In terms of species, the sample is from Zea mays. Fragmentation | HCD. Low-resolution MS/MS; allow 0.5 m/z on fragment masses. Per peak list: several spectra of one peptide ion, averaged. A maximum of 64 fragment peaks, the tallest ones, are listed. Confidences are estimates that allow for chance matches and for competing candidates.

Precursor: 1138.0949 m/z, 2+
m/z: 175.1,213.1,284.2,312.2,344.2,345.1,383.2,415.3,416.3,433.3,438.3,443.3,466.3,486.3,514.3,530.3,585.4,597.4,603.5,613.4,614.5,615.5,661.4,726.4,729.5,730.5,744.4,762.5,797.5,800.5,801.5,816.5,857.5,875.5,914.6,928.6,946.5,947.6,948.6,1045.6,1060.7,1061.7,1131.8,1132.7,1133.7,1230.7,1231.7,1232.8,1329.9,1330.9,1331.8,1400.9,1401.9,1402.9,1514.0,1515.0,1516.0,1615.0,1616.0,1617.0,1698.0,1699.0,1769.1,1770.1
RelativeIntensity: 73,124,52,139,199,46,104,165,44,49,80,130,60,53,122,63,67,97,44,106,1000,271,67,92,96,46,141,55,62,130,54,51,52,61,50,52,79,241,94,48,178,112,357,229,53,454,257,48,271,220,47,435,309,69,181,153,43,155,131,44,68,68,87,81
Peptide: MPDVAM[+15.9949]TLAVVALFADGPTAIR, 99%
Modified residues: oxidation on M6
Intensity explained: 79%
Bonds covered: 15 of 21
Annotation:
m/z 614.5: y6
m/z 1230.7: y12
m/z 1400.9: y14
m/z 1131.8: y11
m/z 1401.9: y14 13C
m/z 615.5: y6 13C
m/z 1329.9: y13
m/z 1231.7: y12 13C
m/z 947.6: y9
m/z 1132.7: y11 13C
m/z 1330.9: y13 13C
m/z 344.2: b3
m/z 1514.0: y15
m/z 1060.7: y10
m/z 415.3: a4
m/z 1615.0: y16
m/z 1515.0: y15 13C
m/z 744.4: b7-H2O
m/z 1616.0: y16 13C
m/z 800.5: y8
m/z 443.3: b4
m/z 514.3: b5
m/z 1061.7: y10 13C
m/z 597.4: y6-NH3
m/z 729.5: y7
m/z 948.6: y9 13C
m/z 946.5: b9
m/z 175.1: y1
m/z 661.4: b6
m/z 875.5: b8
m/z 762.5: b7
m/z 801.5: y8 13C
m/z 486.3: a5
m/z 857.5: b8-H2O
m/z 928.6: b9-H2O
m/z 1045.6: b10
m/z 730.5: y7 13C